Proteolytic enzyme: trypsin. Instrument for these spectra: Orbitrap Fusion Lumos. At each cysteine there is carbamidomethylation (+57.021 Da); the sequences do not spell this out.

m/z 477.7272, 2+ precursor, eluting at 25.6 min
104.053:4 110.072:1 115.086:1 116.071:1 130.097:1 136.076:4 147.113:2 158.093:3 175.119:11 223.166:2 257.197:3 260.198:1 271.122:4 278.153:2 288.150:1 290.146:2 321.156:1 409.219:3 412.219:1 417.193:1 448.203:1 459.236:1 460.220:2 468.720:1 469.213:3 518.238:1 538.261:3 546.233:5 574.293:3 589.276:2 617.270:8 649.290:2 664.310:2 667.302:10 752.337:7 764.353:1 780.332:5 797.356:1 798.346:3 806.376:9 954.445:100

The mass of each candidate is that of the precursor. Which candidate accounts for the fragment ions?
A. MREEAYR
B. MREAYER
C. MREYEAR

A. The matched b and y ions number 9 for A, 6 for B and 6 for C.

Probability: 99%
Peak labels: 954.445: precursor; 175.119: y1; 667.302: y5; 806.376: y6-17; 617.270: b5; 752.337: a6; 780.332: b6; 546.233: b4; 136.076: immonium Y; 271.122: b2-17; 104.053: immonium M; 538.261: y4; 409.219: y3; 469.213: precursor-17(2+); 158.093: y1-17; 649.290: y5-18; 589.276: a5; 321.156: y2-17; 518.238: a4; 417.193: b3; 288.150: b2; 468.720: precursor-18(2+)